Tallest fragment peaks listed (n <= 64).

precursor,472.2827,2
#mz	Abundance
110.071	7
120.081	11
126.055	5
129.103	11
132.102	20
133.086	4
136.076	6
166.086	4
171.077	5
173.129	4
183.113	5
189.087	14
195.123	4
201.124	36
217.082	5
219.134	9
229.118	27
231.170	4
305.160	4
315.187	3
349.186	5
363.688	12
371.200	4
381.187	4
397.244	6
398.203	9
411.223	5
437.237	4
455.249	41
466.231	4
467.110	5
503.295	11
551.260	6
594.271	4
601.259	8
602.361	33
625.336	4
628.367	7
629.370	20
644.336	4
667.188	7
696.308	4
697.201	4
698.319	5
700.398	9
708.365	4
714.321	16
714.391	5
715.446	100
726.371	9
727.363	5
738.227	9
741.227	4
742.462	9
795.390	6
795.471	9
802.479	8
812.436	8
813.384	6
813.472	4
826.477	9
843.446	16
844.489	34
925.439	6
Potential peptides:
#1 VEIVRQSL, 99%
Mods: none; Molecular formula: C41H74N12O13; Monoisotopic mass: 942.5498 Da; Precursor error: +1.1 ppm; Bond coverage: 6 of 7; Protein's organism: Homo sapiens; Precursor neutral mass: 942.551 Da; Order not fixed by the main ion series: R5-Q6
Peak identities: [(132.102, "y1"), (219.134, "y2"), (503.295, "y4"), (602.361, "y5"), (715.446, "y6"), (844.489, "y7"), (229.118, "b2"), (826.477, "y7-H2O"), (201.124, "a2")]

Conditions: This one is from Homo sapiens. Sample conditions: material: primary tumor tissue (large intestine); clinical group: colorectal adenocarcinoma; extract: HLA class I peptides (W6/32 immunoprecipitation). No enzymatic digestion preceded the measurement of these peptides. Which instrument? Orbitrap Ascend.